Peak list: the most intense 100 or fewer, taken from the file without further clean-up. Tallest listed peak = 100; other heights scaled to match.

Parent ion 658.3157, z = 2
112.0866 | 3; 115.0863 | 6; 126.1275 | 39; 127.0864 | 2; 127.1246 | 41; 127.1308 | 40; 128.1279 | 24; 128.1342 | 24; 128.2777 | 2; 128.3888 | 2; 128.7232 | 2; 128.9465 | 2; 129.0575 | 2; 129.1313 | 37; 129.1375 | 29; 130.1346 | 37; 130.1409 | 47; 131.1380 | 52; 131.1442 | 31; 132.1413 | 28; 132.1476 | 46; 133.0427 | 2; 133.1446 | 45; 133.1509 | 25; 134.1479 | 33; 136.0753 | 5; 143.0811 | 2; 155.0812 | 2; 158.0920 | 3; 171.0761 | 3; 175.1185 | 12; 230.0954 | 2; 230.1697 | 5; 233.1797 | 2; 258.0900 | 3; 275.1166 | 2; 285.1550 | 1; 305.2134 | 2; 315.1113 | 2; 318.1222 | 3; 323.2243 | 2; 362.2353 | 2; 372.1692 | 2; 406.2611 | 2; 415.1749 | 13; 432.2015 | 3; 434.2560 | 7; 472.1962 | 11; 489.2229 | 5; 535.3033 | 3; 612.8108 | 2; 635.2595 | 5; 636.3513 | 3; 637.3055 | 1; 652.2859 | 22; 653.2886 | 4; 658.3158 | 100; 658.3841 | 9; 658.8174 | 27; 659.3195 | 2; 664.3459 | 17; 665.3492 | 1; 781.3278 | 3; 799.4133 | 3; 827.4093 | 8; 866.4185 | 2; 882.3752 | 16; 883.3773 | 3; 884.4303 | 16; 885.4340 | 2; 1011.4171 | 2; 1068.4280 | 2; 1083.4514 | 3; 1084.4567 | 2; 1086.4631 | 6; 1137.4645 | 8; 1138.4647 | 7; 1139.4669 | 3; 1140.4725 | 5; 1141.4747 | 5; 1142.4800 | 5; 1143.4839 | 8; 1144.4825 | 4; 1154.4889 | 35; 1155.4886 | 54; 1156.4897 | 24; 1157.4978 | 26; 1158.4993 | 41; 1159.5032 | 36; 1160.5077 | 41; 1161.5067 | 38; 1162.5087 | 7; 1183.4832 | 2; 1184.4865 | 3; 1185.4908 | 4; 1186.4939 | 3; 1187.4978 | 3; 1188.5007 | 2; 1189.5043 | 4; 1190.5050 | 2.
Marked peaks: immonium R-17 = 112.0866 | tag reporter = 126.1275 | tag reporter = 127.1246 | tag reporter = 127.1308 | tag reporter = 128.1279 | tag reporter = 128.1342 | tag reporter = 129.1313 | tag reporter = 129.1375 | tag reporter = 130.1346 | tag reporter = 130.1409 | tag reporter = 131.1380 | tag reporter = 131.1442 | tag reporter = 132.1413 | tag reporter = 132.1476 | immonium C(cam) = 133.0427 | tag reporter = 133.1446 | tag reporter = 133.1509 | tag reporter = 134.1479 | immonium Y = 136.0753 | y1-17 = 158.0920 | y1 = 175.1185 | intact tag = 305.2134 | internal GPC(cam) = 315.1113 | y2-17 = 318.1222 | a1 = 406.2611 | y3-17 = 415.1749 | y3 = 432.2015 | b1 = 434.2560 | y4-17 = 472.1962 | y4 = 489.2229 | b2 = 535.3033 | y5-17 = 635.2595 | a3 = 636.3513 | y5 = 652.2859 | y5 13C = 653.2886 | prec^2 = 658.3158 | prec^2 13C = 658.8174 | prec^2 13C2 = 659.3195 | b3 = 664.3459 | b3 13C = 665.3492 | y6 = 781.3278 | a4 = 799.4133 | b4 = 827.4093 | b5-18 = 866.4185 | y7 = 882.3752 | y7 13C = 883.3773 | b5 = 884.4303 | b5 13C = 885.4340
First choice: (tmtpro)-ETEYGPC(cam)R (almost certain, 99%)
PTMs: a TMTpro tag on the N-terminus and carbamidomethylation on C7 | Elemental formula: C49[13C]7H87N13[15N]2O19S | Theoretical neutral mass: 1314.6199 Da | Matched intensity: 67% | Backbone bonds with an ion: 6 of 7 | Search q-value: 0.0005 | Taxon: Homo sapiens | Measured neutral mass: 1314.617 Da | Order not fixed by the main ion series: P6-C7

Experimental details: The biological material was derived from Homo sapiens. Protease for the digest: trypsin. The instrument was Orbitrap Exploris 480, and the fragmentation method was HCD.